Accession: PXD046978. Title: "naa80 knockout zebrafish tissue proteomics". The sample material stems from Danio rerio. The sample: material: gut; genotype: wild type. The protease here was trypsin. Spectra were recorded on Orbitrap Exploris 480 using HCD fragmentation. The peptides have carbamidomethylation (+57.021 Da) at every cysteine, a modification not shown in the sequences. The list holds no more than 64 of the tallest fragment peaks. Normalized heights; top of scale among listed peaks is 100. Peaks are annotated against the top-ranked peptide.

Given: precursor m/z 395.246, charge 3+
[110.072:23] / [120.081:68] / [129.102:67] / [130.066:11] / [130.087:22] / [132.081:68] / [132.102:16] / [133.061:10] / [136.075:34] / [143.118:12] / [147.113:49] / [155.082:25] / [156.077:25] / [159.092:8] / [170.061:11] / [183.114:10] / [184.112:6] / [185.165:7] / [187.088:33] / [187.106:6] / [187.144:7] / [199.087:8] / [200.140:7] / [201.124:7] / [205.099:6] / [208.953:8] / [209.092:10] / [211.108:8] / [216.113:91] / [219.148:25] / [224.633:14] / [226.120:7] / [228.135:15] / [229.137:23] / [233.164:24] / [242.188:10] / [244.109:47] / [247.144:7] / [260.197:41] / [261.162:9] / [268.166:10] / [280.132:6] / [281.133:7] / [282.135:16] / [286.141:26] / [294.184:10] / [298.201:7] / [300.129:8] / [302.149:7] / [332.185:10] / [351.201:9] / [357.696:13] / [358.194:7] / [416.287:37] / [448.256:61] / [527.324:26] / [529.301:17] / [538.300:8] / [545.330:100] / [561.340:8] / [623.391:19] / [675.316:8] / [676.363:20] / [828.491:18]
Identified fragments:
* 120.081 = imm F
* 129.102 = y1-H2O
* 448.256 = y4
* 147.113 = y1
* 130.087 = y1-NH3
* 623.391 = b6
* 828.491 = y8
* 228.135 = b2
* 224.633 = y4++
* 294.184 = y2
* 268.166 = int(PGL)
* 351.201 = y3
* 211.108 = b2-NH3
* 561.340 = y5
* 302.149 = int(PGF)
* 200.140 = a2
* 247.144 = b5-NH3++
Peptide call: LNKPGLIPGFK, probability 0.99
PTMs: none; Calculated monoisotopic mass: 1182.7125 Da; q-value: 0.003; Protein's organism: Danio rerio; Peptide ends: one end was not made by the enzyme; Stretches of unproven order: L1-N2, P4-L6